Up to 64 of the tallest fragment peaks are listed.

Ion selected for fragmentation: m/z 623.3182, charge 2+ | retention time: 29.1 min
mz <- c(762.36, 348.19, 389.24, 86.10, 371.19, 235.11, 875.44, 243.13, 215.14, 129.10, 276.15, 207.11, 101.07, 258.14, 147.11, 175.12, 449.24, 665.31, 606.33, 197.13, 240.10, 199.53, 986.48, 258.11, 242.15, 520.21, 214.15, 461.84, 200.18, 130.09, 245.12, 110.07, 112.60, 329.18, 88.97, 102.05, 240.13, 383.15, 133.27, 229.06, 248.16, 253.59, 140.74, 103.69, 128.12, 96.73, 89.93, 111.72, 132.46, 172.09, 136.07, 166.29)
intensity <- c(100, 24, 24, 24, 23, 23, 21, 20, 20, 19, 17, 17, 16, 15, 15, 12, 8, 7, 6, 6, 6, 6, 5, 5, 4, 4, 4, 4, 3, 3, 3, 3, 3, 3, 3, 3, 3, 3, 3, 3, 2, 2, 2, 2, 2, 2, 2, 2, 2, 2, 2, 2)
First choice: IEQLPSENSTK (prob. 99%)
Monoisotopic mass: 1244.6248 Da; Error: -2.4 ppm; Explained intensity: 59%; Backbone bonds with an ion: 7 of 10; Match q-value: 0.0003; Organism: Schistosoma mansoni; Neutral mass: 1244.622 Da
Peaks accounted for: 762.36 = y_7; 86.10 = immonium L/I; 371.19 = b_3; 875.44 = y_8; 243.13 = b_2; 215.14 = a_2; 129.10 = y_1-H2O; 101.07 = immonium Q; 147.11 = y_1; 449.24 = y_4; 665.31 = y_6; 240.10 = int(EQ-H2O); 986.48 = y_9-NH3; 258.11 = int(EQ); 242.15 = int(QL); 214.15 = int(QL-CO); 130.09 = y_1-NH3; 102.05 = immonium E; 248.16 = y_2

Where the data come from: The sample analysed here came from Schistosoma mansoni. Recorded for this sample: material: esophageal fragment of adult worm; time: adult, 45 days after mouse infection. For digestion, trypsin was used. Acquisition instrument: Q Exactive HF.